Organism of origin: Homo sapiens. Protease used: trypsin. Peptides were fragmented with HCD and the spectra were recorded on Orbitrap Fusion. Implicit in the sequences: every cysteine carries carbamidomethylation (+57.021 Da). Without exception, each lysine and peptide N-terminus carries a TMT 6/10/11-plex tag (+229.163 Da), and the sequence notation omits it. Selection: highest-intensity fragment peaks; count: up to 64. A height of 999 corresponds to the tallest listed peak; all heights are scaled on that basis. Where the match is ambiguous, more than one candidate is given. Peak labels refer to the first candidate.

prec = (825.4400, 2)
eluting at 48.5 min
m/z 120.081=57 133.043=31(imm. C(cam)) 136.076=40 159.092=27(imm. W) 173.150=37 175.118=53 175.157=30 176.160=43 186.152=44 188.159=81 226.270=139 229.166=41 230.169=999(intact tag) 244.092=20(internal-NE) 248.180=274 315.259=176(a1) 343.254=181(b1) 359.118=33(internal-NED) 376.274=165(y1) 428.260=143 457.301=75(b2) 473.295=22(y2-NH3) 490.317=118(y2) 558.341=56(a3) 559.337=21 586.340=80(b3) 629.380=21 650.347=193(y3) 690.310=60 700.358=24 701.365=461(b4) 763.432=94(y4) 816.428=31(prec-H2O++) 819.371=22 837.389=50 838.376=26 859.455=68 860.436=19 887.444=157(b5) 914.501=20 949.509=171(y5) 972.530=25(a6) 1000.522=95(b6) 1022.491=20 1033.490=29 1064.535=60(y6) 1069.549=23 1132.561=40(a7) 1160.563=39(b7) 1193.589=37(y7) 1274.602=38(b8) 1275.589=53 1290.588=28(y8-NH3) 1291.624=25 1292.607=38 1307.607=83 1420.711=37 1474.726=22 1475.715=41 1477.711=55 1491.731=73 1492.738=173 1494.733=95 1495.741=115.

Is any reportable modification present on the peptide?
No reportable modification.

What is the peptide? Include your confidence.
INEDWLCNK
Reliability: 0.99

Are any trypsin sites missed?
It has none.

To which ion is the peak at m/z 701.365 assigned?
m/z 701.365 is due to b4, that is, the first 4 residues (INED), charge 1+.

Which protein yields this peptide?
RNA-binding protein 10 (RBM10, P98175), residues 213 to 221.